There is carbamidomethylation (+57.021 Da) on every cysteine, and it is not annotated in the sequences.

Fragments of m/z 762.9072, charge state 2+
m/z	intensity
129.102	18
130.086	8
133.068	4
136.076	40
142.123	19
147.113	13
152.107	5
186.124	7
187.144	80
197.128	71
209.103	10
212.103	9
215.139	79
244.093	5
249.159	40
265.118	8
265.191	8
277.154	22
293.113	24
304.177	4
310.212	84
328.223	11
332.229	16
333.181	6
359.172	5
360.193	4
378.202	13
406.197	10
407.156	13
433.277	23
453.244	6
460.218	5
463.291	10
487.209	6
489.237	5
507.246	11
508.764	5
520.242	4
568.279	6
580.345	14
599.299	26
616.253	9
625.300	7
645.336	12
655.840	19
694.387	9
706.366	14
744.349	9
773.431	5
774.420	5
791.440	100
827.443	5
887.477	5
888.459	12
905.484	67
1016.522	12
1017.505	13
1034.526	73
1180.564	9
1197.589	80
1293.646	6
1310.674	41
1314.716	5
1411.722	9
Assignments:
147.11	y1
332.23	y3
433.28	y4
580.35	y5
694.39	y6
791.44	y7
905.48	y8
453.24	y8++
1034.53	y9
1197.59	y10
599.30	y10++
1310.67	y11
655.84	y11++
1411.72	y12
706.37	y12++
215.14	b2
328.22	b3
129.10	y1-H2O
130.09	y1-NH3
773.43	y7-H2O
774.42	y7-NH3
887.48	y8-H2O
888.46	y8-NH3
1016.52	y9-H2O
1017.51	y9-NH3
508.76	y9-H2O++
1180.56	y10-NH3
1293.65	y11-NH3
197.13	b2-H2O
310.21	b3-H2O
187.14	a2
186.12	GK internal
212.10	NP internal
244.09	EN internal
249.16	LY-CO internal
265.12	YE-CO internal
277.15	LY internal
293.11	YE internal
359.17	PNF internal
360.19	TLY-H2O internal
378.20	TLY internal
406.20	LYE internal
407.16	YEN internal
460.22	PNFT internal
507.25	TLYE internal
520.24	LYEN internal
645.34	PNFTGK internal
136.08	Y immonium
Top hit: ITLYENPNFTGKK
Probability: 99%
Next best: none in contention
Calculated mass: 1523.7984 Da | Precursor mass error: +1.0 ppm | Bonds covered: 11 of 12 | Protein match: Beta-crystallin B2 (CRYBB2, P02522) | Protein positions: 109-121 | Neutral mass: 1523.800 Da

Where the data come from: Source species: Bos taurus. The sample: material: lens cortex (laser capture microdissected). Cleaved with trypsin. MS/MS on Q Exactive Plus, fragmentation by HCD.